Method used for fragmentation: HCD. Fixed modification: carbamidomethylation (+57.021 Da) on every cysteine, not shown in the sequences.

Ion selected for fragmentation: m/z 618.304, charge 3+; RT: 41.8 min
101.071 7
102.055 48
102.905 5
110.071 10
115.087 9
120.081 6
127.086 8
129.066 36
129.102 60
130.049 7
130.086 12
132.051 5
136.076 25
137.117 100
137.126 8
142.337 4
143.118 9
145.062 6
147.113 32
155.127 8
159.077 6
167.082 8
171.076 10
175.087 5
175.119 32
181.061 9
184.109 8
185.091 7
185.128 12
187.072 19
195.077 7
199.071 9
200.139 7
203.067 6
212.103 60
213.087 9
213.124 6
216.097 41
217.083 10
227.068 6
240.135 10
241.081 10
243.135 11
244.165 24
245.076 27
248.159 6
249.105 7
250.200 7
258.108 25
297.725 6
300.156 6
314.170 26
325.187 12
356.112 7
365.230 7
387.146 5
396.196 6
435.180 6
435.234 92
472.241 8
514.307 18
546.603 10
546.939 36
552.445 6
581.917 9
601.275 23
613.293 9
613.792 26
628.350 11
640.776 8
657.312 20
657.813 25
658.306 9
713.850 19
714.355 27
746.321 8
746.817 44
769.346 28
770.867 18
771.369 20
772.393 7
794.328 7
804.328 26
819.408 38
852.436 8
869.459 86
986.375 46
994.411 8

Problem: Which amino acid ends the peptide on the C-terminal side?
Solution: It is arginine (R).

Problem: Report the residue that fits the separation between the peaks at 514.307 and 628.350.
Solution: Subtraction gives 114.043, which matches the residue mass of asparagine (N) (114.043).

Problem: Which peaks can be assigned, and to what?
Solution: 175.119: y1, 514.307: y4, 628.350: y5, 772.393: y7, 869.459: y8, 435.234: y8++, 613.792: y12++, 657.312: y13++, 713.850: y14++, 770.867: y15++, 819.408: y16++, 546.603: y16+++, 216.097: b2, 852.436: y8-NH3, 199.071: b2-NH3, 325.187: PNL internal, 101.071: imm(Q), 657.813: y13++ isotope, 714.355: y14++ isotope, 771.369: y15++ isotope

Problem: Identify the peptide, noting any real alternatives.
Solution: TNPNLSGQGDPGSNPNKR
How sure: 99%